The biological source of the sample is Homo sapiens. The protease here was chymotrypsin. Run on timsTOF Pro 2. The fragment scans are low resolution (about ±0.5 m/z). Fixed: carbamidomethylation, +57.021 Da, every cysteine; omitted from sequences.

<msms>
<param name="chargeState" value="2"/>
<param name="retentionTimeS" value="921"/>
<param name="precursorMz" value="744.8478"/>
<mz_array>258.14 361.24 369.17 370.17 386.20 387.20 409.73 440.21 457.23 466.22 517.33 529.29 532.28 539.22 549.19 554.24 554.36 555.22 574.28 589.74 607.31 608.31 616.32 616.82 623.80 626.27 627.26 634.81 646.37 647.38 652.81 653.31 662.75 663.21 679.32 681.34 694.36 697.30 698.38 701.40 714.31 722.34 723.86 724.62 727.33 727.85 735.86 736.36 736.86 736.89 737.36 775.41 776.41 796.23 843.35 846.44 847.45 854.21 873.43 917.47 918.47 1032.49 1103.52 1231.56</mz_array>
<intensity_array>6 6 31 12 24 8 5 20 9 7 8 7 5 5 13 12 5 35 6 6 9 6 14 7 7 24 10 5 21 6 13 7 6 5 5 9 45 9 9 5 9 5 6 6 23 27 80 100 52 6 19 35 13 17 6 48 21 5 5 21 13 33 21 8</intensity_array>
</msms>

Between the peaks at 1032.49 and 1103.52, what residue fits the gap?
They sit 71.03 apart, and that matches alanine (A) (residue mass 71.04).

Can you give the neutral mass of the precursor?
It is 1487.681 Da, since (m/z − 1.00728) × 2 gives that value.

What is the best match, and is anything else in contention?
QEQADAAEERAGTL - 0.99

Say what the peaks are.
361.24 = y4, 517.33 = y5, 646.37 = y6, 775.41 = y7, 846.44 = y8, 917.47 = y9, 1032.49 = y10, 1103.52 = y11, 1231.56 = y12, 616.32 = y12^2, 258.14 = b2, 386.20 = b3, 457.23 = b4, 714.31 = b7, 843.35 = b8, 679.32 = b13^2, 607.31 = y12-H2O^2, 369.17 = b3-NH3, 440.21 = b4-NH3, 554.24 = b5-H2O, 555.22 = b5-NH3, 626.27 = b6-NH3, 697.30 = b7-NH3, 735.86 = p-H2O^2, 387.20 = b3+i, 627.26 = b6-NH3+i, 647.38 = y6+i, 776.41 = y7+i, 847.45 = y8+i, 918.47 = y9+i

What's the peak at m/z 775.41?
The peak at m/z 775.41 is the ion y7, which here means the last 7 residues (EERAGTL), charge 1+.

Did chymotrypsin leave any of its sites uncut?
It has none.

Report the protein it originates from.
Isoform 5 of Tropomyosin alpha-1 chain (TPM1, P09493-5), residues 18 to 31.